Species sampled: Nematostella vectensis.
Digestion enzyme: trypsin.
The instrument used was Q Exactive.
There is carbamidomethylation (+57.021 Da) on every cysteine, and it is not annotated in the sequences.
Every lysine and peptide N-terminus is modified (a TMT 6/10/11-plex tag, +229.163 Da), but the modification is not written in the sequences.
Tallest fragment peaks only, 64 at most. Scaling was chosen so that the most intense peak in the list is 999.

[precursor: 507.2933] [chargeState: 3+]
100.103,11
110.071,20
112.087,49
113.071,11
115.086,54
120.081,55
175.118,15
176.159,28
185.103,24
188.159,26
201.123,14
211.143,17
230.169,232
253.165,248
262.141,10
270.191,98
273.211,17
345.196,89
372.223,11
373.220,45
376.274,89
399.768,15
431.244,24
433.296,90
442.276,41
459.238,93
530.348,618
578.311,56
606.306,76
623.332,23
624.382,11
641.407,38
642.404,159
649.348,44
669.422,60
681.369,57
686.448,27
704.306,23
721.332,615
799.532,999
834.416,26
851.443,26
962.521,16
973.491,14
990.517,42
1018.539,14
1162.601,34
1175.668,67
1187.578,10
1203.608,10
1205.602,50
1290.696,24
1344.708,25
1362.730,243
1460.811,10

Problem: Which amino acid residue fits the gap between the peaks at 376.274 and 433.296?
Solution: The match is glycine (G): gap 57.022, residue mass 57.021.

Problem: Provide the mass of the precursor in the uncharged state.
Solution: The neutral mass is 1518.858 Da, from (m/z − 1.00728) × 3.

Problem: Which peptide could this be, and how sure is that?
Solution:
1. DNFDLRPGK | confident

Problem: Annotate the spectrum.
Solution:
- 799.532: y5
- 530.348: y3
- 721.332: b4
- 230.169: cleaved tag
- 270.191: int. LR
- 459.238: b2
- 433.296: y2
- 376.274: y1
- 345.196: b1
- 606.306: b3
- 1175.668: y8
- 669.422: y4-NH3
- 578.311: a3
- 120.081: immonium F
- 112.087: immonium R-NH3
- 990.517: b6
- 686.448: y4
- 834.416: b5
- 431.244: a2
- 704.306: b4-NH3
- 962.521: a6
- 973.491: b6-NH3

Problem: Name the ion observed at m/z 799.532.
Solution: m/z 799.532 is assigned as y5, that is, the last 5 residues (LRPGK), charge 1+.

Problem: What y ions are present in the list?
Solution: y1, y2, y3, y4, y5 and y8.

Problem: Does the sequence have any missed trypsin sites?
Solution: None.

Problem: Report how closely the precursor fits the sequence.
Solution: The theoretical m/z is 507.2926, which gives an error of +1.3 ppm.